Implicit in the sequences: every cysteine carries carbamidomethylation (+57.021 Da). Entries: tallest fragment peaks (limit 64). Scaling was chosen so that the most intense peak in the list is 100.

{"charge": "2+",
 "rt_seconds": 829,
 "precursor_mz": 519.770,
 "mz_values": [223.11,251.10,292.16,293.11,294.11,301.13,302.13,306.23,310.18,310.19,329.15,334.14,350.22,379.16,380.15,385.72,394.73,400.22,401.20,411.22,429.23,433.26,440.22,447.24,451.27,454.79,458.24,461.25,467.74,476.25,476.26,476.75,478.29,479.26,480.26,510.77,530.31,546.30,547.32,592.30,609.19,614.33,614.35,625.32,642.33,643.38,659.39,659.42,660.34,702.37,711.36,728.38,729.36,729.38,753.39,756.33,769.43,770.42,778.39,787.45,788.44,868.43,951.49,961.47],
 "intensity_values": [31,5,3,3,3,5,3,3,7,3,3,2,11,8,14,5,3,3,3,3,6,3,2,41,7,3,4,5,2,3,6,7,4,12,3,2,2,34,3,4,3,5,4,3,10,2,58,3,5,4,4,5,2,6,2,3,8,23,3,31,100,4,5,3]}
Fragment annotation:
788.44	y6+
659.39	y5+
447.24	y3+
546.30	y4+
223.11	a2+
380.15	b3+
479.26	Q[+0.9840]LVH internal
350.22	LVH internal
310.18	y2+
429.23	y3-H2O+
251.10	b2+
951.49	y7+
301.13	HY internal
711.36	b6-H2O+
592.30	b5+
476.25	y7++
510.77	p-H2O++
729.36	b6+
467.74	y7-NH3++
Proposed sequence: SYQ[+0.9840]LVHYK
Probability: 98%
Share of listed intensity explained: 61%; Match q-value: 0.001; Neutral mass: 1037.525 Da

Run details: The study's record names Pichia kudriavzevii and Pichia kluyveri. Sample details: material: cells from culture; treatment: mono-culture. Proteolysis was carried out with trypsin. Spectra were acquired on timsTOF Pro.